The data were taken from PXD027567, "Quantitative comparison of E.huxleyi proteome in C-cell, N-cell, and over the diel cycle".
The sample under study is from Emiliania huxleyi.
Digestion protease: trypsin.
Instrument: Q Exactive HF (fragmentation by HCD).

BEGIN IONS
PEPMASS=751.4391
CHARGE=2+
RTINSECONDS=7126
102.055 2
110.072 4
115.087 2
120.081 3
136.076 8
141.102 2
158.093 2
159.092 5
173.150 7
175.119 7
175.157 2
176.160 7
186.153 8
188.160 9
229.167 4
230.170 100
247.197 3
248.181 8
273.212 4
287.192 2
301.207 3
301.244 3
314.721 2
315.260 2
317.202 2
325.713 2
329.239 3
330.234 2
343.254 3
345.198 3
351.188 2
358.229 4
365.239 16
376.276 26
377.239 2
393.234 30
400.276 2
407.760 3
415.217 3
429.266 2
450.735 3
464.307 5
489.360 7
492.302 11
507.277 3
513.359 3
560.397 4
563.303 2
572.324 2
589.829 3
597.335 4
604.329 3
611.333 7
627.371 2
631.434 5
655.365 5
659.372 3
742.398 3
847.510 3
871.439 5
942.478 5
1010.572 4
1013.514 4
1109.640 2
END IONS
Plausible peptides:
* [+229.1629]-YVYSEAALK[+229.1629] (99%)
PTMs: a TMT 6/10/11-plex tag on the N-terminus and a TMT 6/10/11-plex tag on K9; Elemental formula: C65[13C]8H114N12[15N]2O19; Matched intensity: 61%; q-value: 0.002; Precursor neutral mass: 1500.864 Da; Specificity: one end was not made by the enzyme
Peaks accounted for:
102.06 → imm. E
136.08 → imm. Y
230.17 → tag ion
365.24 → a1
376.28 → y1
393.23 → b1
464.31 → a2
489.36 → y2
492.30 → b2
560.40 → y3
627.37 → a3
631.43 → y4
655.37 → b3
742.40 → b4
847.51 → y6
871.44 → b5
942.48 → b6
1010.57 → y7
1013.51 → b7
1109.64 → y8